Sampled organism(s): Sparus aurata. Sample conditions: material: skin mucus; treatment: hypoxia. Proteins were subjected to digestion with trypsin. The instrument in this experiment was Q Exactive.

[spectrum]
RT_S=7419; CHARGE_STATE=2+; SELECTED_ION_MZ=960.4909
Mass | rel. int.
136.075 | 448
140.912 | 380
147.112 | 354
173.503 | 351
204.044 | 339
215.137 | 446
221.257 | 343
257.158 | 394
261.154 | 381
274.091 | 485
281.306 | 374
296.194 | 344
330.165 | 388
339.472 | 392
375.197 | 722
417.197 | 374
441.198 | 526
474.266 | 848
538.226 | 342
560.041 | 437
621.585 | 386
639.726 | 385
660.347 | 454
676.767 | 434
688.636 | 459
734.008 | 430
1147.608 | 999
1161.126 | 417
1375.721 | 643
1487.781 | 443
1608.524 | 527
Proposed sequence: SDLTQDISTSVLWVNNK [very strong, 99%]
Calculated mass: 1918.9636 Da | Error: +1.9 ppm | Cleavages seen: 8 of 16 | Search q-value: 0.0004 | Protein: Glycine N-methyltransferase (GNMT, A0A671WPK4) | Location: 199-215 | Neutral mass: 1918.967 Da | Stretches of unproven order: S1-T4, D6-I7, S8-L12
Fragment annotation:
ion	m/z
y10	1147.608
y4	474.266
y3	375.197
y12	1375.721
y5	660.347
DLT internal	330.165
y2	261.154
b4	417.197
y1	147.112